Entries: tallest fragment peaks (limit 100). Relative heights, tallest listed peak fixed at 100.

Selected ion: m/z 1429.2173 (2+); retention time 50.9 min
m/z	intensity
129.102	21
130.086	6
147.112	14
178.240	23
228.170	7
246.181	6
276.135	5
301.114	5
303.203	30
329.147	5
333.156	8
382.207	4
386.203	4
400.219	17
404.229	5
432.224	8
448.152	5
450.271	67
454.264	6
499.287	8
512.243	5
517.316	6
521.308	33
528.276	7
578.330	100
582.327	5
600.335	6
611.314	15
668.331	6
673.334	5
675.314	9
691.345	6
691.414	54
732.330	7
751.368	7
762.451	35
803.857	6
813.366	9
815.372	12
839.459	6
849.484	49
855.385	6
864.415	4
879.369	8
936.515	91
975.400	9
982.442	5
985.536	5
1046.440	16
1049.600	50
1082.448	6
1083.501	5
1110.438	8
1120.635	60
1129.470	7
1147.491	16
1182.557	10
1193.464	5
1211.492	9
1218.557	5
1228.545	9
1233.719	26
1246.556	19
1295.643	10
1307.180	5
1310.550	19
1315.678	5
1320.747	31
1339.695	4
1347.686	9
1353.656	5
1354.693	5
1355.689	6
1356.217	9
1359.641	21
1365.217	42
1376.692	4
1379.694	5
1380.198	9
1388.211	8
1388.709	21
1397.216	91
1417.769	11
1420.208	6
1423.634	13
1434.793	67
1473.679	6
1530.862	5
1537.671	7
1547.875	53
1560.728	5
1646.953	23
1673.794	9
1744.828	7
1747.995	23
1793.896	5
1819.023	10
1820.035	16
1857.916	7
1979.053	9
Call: VKGDQM(ox)GM(ox)C(cam)ATVINSLALSSALGAFGVK
Certainty: confident
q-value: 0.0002 | Species: Prevotella intermedia
Fragment assignments: {"y6": 578.330, "y10": 936.515, "precursor-CH4SO 2+": 1397.216, "y4": 450.271, "y15": 1434.793, "y12": 1120.635, "y7": 691.414, "y16": 1547.875, "y11": 1049.600, "y9": 849.484, "y8": 762.451, "y5": 521.308, "y14": 1320.747, "y3": 303.203, "y13": 1233.719, "y17": 1646.953, "y18": 1747.995, "b13-CH4SO": 1359.641, "y1-H2O": 129.102, "b12-CH4SO": 1246.556, "b12": 1310.550, "b4": 400.219, "b10-CH4SO": 1046.440, "b11-CH4SO": 1147.491, "y19 13C": 1820.035, "b6-CH4SO": 611.314, "y1": 147.112, "b13": 1423.634, "b8-CH4SO": 815.372, "y15-NH3": 1417.769, "y19": 1819.023, "b16-CH4SO": 1673.794, "b6": 675.314, "y27-CH4SO 2+": 1347.686, "b9-CH4SO": 975.400, "y27 2+ 13C": 1380.198, "y20": 1979.053, "b11": 1211.492, "b8": 879.369, "b10": 1110.438, "internal GAFG": 333.156, "b5": 528.276, "b17-CH4SO": 1744.828, "b7": 732.330, "b2": 228.170, "b14": 1537.671, "b18-CH4SO": 1857.916, "y1-NH3": 130.086, "b14-CH4SO": 1473.679, "precursor-H2O 2+": 1420.208, "b15-H2O 2+": 803.857, "y2": 246.181, "a10": 1082.448, "internal GDQM(ox)": 448.152, "internal GAF": 276.135, "y16-NH3": 1530.862, "b11-H2O": 1193.464, "internal GDQ": 301.114, "y27 2+": 1379.694, "b4-H2O": 382.207, "internal NSLA": 386.203}

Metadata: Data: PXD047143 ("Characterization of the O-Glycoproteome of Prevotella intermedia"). organism=Prevotella intermedia ATCC 25611 = DSM 20706. Experimental condition: strain: ATCC 25611. Digestion: trypsin. MS instrument: Orbitrap Fusion Lumos | fragmentation: HCD.